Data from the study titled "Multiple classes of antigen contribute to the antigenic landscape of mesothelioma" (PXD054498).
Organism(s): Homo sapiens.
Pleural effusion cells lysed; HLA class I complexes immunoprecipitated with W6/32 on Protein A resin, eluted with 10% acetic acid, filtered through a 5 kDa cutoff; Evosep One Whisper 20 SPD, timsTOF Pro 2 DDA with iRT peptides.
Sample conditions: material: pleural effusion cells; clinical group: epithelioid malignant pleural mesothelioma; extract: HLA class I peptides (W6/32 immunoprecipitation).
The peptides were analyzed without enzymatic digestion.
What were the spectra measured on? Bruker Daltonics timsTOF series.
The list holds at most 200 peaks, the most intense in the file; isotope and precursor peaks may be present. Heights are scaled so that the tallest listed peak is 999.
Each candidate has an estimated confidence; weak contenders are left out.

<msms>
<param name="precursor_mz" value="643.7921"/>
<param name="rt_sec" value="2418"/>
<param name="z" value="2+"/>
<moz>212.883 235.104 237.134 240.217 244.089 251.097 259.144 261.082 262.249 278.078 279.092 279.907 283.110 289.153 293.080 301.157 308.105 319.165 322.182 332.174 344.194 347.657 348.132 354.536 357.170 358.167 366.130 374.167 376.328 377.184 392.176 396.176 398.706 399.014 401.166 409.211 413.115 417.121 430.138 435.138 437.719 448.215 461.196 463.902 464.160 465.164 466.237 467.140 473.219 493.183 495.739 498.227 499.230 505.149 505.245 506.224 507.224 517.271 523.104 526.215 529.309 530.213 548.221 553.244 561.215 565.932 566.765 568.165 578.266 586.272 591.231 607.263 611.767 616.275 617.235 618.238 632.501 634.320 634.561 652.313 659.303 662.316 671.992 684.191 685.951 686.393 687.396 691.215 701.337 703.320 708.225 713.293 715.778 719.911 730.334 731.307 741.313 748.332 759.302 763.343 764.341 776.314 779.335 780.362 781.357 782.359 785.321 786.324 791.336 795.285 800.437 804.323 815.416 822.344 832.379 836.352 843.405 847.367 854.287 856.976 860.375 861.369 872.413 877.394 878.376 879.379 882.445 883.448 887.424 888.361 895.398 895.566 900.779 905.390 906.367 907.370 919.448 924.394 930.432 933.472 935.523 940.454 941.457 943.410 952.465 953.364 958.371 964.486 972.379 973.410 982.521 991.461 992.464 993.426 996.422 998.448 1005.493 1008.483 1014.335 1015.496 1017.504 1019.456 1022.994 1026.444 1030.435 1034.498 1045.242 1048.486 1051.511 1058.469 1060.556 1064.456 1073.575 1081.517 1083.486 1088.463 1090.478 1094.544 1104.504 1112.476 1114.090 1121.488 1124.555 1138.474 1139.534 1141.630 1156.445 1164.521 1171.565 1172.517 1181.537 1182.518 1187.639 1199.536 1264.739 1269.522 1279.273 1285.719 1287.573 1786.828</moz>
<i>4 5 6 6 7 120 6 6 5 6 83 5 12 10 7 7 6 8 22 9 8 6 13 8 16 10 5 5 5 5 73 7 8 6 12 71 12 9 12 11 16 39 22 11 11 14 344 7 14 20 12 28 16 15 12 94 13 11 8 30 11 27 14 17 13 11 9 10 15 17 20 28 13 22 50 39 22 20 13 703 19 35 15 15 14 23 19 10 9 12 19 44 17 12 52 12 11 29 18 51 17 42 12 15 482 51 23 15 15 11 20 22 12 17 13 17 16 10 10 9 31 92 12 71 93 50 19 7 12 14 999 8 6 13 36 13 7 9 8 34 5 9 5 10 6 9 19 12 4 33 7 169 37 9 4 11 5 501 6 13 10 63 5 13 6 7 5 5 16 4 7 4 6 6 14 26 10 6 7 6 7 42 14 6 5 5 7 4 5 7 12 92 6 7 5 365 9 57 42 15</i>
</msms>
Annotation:
mz,ion
322.182,y2
409.211,y3
466.237,y4
652.313,y5
781.357,y6
895.398,y7
448.215,y7++
1008.483,y8
1171.565,y9
586.272,y9++
279.092,b2
392.176,b3
506.224,b4
878.376,b7
1121.488,b9
634.320,y5-H2O
763.343,y6-H2O
877.394,y7-H2O
991.461,y8-NH3
495.739,y8-H2O++
261.082,b2-H2O
374.167,b3-H2O
617.235,b5-H2O
804.323,b6-NH3
251.097,a2
244.089,int NE
301.157,int GSR
357.170,int LNE
507.224,b4 isotope
618.238,b5-H2O isotope
764.341,y6-H2O isotope
782.359,y6 isotope
879.379,b7 isotope
992.464,y8-NH3 isotope
Leading candidate: DYLNEWGSRF - 99%
Modified residues: none | Chemical formula: C59H79N15O18 | Precursor mass error: -2.4 ppm | Share of listed intensity explained: 61% | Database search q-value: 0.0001 | From protein: Cadherin-3 (CDH3, P22223) | Order taken from the database: none